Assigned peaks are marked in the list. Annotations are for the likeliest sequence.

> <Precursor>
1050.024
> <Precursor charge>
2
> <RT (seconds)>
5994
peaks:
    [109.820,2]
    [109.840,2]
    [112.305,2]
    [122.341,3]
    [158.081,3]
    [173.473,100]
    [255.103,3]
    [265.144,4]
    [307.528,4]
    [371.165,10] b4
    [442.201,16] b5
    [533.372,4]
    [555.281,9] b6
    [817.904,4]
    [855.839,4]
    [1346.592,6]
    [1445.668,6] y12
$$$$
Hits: {"[Carbamyl]-GAQAAIVVYDITNTDTFTR": "35%"}
Precursor neutral mass: 2098.033 Da

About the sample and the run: Source species: Labeo rohita. The sample: material: intestine tissue; treatment: vehicle (PBS injection); time: 48 hours post infection. Protease for the digest: trypsin. Note that the data were acquired on Orbitrap Fusion with HCD fragmentation.